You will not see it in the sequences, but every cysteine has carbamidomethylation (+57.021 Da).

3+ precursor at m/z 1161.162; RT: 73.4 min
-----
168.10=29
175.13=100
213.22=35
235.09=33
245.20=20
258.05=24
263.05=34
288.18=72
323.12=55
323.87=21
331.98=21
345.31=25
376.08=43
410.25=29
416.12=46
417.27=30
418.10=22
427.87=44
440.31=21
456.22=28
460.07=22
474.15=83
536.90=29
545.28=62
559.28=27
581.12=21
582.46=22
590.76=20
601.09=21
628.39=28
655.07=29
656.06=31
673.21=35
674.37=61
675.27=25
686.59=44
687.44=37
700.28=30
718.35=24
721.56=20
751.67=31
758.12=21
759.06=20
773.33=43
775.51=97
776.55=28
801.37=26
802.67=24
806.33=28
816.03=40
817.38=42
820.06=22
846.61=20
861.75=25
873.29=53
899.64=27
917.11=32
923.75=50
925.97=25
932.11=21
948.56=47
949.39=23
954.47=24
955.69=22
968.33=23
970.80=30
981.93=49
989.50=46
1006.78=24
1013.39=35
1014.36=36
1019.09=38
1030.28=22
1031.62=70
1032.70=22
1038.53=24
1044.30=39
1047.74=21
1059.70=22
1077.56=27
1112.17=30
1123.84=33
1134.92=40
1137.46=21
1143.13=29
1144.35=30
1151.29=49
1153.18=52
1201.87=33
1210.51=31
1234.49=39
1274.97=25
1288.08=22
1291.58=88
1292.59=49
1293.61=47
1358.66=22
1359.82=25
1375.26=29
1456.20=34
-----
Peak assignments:
y1: 175.13
b3: 258.05
y2: 288.18
y3: 417.27
b5-H2O: 456.22
b5: 474.15
y4: 545.28
y5: 674.37
y5 M+1: 675.27
b8: 773.33
y6: 775.51
y6 M+1: 776.55
b11-H2O: 1013.39
b11-NH3: 1014.36
b24²⁺: 1153.18
y11: 1234.49
y12: 1291.58
y12 M+1: 1292.59
y28²⁺: 1456.20
Peptide call: EGATDPDSGSNPTDDGSIDM(+15.99)LVGGTDDATEQEIR (0.90)
Modified residues: oxidation on M20 | Elemental formula: C137H217N39O65S | Monoisotopic mass: 3480.4594 Da | Share of listed intensity explained: 29% | Neutral mass: 3480.464 Da | Residues the ladder does not order: E1-A3, T4-D5, D7-S8, G9-V22, T25-A28

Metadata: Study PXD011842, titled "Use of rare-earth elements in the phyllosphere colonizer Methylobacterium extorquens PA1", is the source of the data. Sample from Methylorubrum extorquens PA1. Proteolysis was carried out with trypsin. Peptides were fragmented with HCD and the spectra were recorded on Orbitrap Fusion. Fragment m/z values are accurate only to about 0.5.